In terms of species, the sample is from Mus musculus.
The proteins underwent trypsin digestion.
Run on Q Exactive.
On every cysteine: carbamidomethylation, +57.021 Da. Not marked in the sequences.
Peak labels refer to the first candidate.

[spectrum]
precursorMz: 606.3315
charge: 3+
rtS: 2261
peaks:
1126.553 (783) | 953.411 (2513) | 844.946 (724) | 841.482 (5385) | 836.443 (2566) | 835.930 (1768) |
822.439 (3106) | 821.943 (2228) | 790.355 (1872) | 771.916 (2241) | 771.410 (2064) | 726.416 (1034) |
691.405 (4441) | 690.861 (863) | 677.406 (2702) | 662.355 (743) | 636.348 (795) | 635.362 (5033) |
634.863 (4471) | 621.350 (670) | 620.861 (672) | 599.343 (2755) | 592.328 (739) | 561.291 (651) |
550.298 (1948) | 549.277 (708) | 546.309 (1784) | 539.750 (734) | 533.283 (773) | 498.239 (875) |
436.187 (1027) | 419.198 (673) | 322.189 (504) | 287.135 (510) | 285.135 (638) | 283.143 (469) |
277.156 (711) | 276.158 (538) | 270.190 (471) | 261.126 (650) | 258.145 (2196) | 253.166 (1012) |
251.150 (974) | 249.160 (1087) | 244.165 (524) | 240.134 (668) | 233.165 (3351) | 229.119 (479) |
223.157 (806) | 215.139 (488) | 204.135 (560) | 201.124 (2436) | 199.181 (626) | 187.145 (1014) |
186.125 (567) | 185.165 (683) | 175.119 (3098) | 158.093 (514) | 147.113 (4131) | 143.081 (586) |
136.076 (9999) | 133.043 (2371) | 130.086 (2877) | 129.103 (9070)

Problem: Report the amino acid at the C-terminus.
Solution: It is lysine (K).

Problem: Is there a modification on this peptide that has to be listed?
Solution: Modifications to report: none.

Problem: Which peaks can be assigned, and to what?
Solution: y1-H2O (129.103) | y1-NH3 (130.086) | immonium C(cam) (133.043) | y1 (147.113) | b2-NH3 (253.166) | y2-H2O (258.145) | b2 (270.190) | y2 (276.158) | y3 (436.187) | b4 (546.309) | y4 (549.277) | b10++ (599.343) | b11++ (634.863) | b11++ 13C (635.362) | y11++ (636.348) | b12++ (691.405) | b13++ (771.410) | b13++ 13C (771.916) | b14++ (835.930)

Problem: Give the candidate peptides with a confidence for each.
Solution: LRFEPVRGLEAICEK
Confidence: 99%